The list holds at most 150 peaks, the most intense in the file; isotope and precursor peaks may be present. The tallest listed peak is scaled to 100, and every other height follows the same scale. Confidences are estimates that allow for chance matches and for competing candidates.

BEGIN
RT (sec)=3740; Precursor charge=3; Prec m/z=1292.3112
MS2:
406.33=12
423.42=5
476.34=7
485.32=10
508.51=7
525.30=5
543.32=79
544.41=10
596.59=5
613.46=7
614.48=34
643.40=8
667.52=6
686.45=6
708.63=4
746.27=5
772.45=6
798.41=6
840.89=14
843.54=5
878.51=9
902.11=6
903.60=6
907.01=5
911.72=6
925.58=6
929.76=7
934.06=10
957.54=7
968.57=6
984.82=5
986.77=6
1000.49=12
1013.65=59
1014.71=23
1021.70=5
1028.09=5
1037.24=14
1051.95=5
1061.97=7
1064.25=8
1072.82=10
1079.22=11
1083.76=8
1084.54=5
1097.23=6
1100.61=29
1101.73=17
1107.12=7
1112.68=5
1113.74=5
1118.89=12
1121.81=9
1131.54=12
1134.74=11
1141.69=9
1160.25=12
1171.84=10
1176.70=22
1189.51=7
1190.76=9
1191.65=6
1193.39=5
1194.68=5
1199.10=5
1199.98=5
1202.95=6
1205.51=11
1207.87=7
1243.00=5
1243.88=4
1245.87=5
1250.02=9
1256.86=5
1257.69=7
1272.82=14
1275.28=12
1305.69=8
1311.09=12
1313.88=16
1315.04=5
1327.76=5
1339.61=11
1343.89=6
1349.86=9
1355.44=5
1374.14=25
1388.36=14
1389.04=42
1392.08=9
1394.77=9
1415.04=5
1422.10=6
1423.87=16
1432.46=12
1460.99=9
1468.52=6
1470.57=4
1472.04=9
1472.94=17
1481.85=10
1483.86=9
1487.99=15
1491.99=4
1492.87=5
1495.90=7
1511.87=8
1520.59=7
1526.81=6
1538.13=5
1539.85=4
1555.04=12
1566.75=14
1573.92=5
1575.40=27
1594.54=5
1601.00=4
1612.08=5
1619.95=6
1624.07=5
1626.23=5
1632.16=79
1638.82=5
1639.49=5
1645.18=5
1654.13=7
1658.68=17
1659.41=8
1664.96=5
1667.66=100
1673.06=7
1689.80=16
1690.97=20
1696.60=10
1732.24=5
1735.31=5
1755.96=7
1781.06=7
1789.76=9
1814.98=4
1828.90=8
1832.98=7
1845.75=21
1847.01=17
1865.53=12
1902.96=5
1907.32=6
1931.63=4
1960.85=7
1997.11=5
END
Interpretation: (+57.02)-GQELTVQEASPESFEGVNIALFSAGGSVSQALAPEAVK [long shot]
Measured neutral mass: 3873.912 Da
Assignments: 485.32 = b4 | 543.32 = y5 | 544.41 = y5 13C | 614.48 = y6 | 798.41 = y8 | 902.11 = y19 2+ | 1013.65 = y10 | 1014.71 = y10 13C | 1037.24 = b19 2+ | 1072.82 = b20 2+ | 1100.61 = b10 | 1101.73 = b10 13C | 1112.68 = y11 | 1256.86 = y13 | 1272.82 = b24-H2O 2+ | 1275.28 = y26 2+ | 1313.88 = y14 | 1315.04 = y14 13C | 1339.61 = y27 2+ | 1388.36 = y28 2+ | 1472.04 = y16 | 1601.00 = y17-H2O | 1689.80 = b15 | 1690.97 = b15 13C | 1828.90 = b17-NH3 | 1845.75 = b17

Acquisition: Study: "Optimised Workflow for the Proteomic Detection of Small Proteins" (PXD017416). Organism: Bacillus subtilis subsp. subtilis str. 168. Conditions of this sample: strain: 168 trp+; material: cells (intracellular proteins); extract: Lys-C digest; method: LTQ Orbitrap Elite, CID. How were the ions fragmented? By CID. Fragment m/z values are accurate only to about 0.5.